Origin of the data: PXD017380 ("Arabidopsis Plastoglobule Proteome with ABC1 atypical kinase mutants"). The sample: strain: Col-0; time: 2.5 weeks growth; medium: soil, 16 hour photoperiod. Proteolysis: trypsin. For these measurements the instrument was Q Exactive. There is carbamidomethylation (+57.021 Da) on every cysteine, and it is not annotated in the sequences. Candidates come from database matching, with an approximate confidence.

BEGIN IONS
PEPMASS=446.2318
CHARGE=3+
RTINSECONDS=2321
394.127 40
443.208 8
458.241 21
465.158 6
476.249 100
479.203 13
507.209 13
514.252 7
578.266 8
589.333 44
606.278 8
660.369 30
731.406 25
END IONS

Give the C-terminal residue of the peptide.
R (arginine).

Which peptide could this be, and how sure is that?
YDDLVAAIETAR
Assignment confidence: confident

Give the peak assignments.
476.249 y4; 589.333 y5; 394.127 b3; 660.369 y6; 731.406 y7; 458.241 y4-H2O; 507.209 b4; 606.278 b5

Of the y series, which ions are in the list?
y4, y5, y6 and y7.

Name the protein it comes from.
Thioredoxin F1, chloroplastic (At3g02730, Q9XFH8), residues 162 to 173 (shared; other genes: 1).